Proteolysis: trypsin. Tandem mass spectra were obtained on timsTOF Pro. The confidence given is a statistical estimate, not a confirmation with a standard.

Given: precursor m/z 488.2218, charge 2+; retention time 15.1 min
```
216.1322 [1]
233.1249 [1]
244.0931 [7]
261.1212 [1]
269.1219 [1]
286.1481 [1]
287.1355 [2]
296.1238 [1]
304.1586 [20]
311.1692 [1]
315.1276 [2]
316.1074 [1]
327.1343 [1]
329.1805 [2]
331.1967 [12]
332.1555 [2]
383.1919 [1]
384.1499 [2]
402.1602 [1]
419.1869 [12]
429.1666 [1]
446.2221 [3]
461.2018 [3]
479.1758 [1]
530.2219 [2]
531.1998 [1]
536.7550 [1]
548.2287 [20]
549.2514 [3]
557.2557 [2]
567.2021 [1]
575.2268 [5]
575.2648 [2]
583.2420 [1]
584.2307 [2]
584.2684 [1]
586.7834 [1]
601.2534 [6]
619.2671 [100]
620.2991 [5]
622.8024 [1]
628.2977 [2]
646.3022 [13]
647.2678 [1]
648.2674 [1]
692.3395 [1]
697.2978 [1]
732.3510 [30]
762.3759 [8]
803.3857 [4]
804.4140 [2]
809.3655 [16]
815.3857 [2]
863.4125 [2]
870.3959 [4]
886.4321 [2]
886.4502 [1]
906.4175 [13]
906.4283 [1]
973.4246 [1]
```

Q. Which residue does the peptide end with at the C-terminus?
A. Arginine (R)

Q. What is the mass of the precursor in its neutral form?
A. Neutral mass = 2 × (m/z − 1.00728) = 974.429 Da.

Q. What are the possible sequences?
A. DGAIAEDER 99%

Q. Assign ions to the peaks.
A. b3 (244.0931), y2-H2O (286.1481), y2-NH3 (287.1355), y2 (304.1586), y3-NH3 (402.1602), y3 (419.1869), y4-H2O (530.2219), y4-NH3 (531.1998), y4 (548.2287), b6 (557.2557), y5-H2O (601.2534), y5 (619.2671), y6 (732.3510), y7 (803.3857)

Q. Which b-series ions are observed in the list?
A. b3 and b6.

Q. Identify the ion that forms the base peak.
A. The peak at m/z 619.2671 is assigned to y5, which represents the last 5 residues (AEDER), charge 1+.

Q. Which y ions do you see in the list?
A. y2, y3, y4, y5, y6 and y7.

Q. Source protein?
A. Ribosome-recycling factor (frr, B8GWS0), residues 148 to 156.